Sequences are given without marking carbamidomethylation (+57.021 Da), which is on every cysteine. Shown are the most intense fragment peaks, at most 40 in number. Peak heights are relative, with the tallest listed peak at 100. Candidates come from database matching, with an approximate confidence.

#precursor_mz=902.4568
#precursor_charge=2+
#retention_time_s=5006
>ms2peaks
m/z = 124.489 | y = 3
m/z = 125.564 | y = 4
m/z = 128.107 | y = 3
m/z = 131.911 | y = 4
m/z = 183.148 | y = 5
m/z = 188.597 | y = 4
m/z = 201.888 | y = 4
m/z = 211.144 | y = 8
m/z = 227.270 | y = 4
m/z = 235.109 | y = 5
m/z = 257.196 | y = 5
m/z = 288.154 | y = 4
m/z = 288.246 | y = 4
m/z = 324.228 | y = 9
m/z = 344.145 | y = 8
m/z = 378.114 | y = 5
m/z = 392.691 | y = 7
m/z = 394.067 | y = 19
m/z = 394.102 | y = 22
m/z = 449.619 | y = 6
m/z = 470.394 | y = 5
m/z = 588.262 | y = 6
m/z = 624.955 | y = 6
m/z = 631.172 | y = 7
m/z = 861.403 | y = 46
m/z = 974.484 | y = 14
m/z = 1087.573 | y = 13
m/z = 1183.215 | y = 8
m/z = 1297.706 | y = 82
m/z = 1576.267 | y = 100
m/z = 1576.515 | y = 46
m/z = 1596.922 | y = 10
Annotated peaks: 1297.71 (y11), 861.40 (y7), 974.48 (y8), 1087.57 (y9), 324.23 (internal-PIL), 344.15 (b3)
Candidates:
1. DDIYPILLPAMCLNR, fairly confident, 90%
Modifications: only the fixed ones; Backbone bonds with an ion: 5 of 14; Order not fixed by the main ion series: D1-I3, P5-I6, P9-R15

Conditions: Origin (species): Schistosoma mansoni. Sample details: material: esophageal fragment of adult worm; time: adult, 45 days after mouse infection. Protease: trypsin. Instrument for these spectra: Q Exactive HF.